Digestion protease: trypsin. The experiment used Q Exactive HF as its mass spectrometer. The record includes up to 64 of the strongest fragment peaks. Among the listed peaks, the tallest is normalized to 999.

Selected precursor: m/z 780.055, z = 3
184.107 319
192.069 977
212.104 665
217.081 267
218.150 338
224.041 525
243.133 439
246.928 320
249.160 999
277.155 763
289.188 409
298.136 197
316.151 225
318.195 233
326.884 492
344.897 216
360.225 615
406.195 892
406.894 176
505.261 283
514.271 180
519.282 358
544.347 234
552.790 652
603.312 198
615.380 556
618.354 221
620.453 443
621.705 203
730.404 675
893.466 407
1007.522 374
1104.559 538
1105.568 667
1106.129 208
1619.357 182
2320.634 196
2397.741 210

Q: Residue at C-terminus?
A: That is lysine (K).

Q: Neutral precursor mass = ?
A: 2337.143 Da, obtained as 3 × (m/z − 1.00728).

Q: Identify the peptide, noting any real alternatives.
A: YLEIVSEVGDEPNYDAAIAAAK - almost certain

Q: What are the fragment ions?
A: {"184.107": "internal PN-CO", "212.104": "internal PN", "217.081": "internal SE", "218.150": "y_2", "243.133": "internal LE", "249.160": "a_2", "277.155": "b_2", "289.188": "y_3", "316.151": "internal VSE", "360.225": "y_4", "406.195": "b_3", "519.282": "b_4", "544.347": "y_6", "552.790": "y_11^2", "615.380": "y_7", "618.354": "b_5", "730.404": "y_8", "893.466": "y_9", "1007.522": "y_10", "1104.559": "y_11", "1105.568": "y_11 iso1"}

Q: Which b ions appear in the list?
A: b2, b3, b4 and b5.

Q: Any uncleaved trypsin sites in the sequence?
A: Count: 0.

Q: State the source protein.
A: Thiol peroxidase (tpx, A0A2Z6B1W3), residues 147 to 168.